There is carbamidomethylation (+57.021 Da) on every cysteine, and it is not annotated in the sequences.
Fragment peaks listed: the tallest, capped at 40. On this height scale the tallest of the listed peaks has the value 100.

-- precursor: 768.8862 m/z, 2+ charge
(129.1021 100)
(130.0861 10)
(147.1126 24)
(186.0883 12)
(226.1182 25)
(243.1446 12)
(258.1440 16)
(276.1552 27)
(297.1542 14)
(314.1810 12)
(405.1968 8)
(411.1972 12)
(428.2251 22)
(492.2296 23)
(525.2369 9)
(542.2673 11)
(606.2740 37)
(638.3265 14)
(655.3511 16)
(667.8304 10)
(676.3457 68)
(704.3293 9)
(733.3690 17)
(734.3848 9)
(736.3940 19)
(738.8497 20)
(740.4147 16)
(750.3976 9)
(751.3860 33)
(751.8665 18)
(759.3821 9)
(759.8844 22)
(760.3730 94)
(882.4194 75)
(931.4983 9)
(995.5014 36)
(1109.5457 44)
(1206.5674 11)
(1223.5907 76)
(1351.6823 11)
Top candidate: ANKNNLIYNSEEK (prob. 99%)
Formula: C65H105N19O24 | Matched intensity: 83% | Cleavages seen: 11 of 12 | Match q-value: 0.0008 | Observed mass: 1535.758 Da | Termini: one end was not made by the enzyme
Ion assignments:
  129.1021 y1-18
  760.3730 prec-17^2+
  1223.5907 y10
  882.4194 y7
  676.3457 y11^2+
  1109.5457 y9
  606.2740 y5
  995.5014 y8
  276.1552 y2
  147.1126 y1
  492.2296 y4
  428.2251 b4
  759.8844 prec-18^2+
  733.3690 y12^2+
  258.1440 y2-18
  655.3511 b6
  638.3265 b6-17
  297.1542 b3-17
  186.0883 b2
  314.1810 b3
  243.1446 NK internal
  411.1972 b4-17
  1206.5674 y10-17
  1351.6823 y11
  542.2673 b5
  130.0861 y1-17
  667.8304 y11-17^2+
  525.2369 b5-17
  931.4983 b8
  405.1968 y3

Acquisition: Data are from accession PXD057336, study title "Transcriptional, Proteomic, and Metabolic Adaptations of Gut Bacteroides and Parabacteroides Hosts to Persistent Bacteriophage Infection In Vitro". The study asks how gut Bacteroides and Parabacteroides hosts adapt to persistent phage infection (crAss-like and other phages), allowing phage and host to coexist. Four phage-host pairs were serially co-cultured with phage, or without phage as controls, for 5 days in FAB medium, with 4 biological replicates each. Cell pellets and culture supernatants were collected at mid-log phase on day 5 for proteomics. Protein digestion was performed with trypsin. Tandem mass spectra were obtained on Orbitrap Exploris 480 by means of HCD fragmentation.